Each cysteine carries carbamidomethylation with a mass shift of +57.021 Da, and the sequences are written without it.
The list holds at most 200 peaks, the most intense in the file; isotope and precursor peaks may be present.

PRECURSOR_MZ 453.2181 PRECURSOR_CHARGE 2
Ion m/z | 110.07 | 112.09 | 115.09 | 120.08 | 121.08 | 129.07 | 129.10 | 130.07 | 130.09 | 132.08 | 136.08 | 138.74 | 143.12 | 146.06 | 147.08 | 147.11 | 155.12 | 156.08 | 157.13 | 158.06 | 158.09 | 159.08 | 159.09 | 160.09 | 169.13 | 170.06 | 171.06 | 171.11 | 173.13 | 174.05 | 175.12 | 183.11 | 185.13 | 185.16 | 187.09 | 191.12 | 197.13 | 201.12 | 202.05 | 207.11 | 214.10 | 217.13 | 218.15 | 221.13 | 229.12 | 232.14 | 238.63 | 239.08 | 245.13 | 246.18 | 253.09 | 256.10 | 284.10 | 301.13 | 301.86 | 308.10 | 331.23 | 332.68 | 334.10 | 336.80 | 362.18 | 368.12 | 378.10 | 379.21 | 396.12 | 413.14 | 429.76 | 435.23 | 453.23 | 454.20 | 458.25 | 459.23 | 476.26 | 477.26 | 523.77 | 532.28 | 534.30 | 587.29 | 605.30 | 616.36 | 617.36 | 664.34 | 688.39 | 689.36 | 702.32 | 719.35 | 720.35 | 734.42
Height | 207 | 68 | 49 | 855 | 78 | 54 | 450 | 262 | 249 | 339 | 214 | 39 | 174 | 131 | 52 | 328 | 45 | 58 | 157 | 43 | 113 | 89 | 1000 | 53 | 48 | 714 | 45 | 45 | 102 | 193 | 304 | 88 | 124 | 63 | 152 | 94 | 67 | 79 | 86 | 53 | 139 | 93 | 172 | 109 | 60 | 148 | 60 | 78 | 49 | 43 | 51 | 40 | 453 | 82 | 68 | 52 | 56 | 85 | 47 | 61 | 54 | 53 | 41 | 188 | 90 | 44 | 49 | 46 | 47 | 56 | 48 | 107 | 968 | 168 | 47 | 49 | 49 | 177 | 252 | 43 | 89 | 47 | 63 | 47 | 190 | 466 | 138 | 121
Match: WNEPFGR - 99%
PTMs: none | Molecular formula: C42H56N12O11 | Precursor error: +2.8 ppm | Cleavages seen: 6 of 6 | Measured neutral mass: 904.422 Da
Interpreted peaks: 112.09 [R-17 immonium], 120.08 [F immonium], 121.08 [F immonium 13C], 158.09 [y1-17], 159.09 [W immonium], 160.09 [W immonium 13C], 175.12 [y1], 217.13 [internal-PF-28], 232.14 [y2], 238.63 [y4^2], 245.13 [internal-PF], 284.10 [b2-17], 301.13 [b2], 362.18 [y3-17], 379.21 [y3], 413.14 [b3-17], 459.23 [y4-17], 476.26 [y4], 477.26 [y4 13C], 587.29 [y5-18], 605.30 [y5], 702.32 [y6-17], 719.35 [y6], 720.35 [y6 13C]

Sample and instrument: The digest was prepared with trypsin. Spectra from Q Exactive, fragmentation method HCD.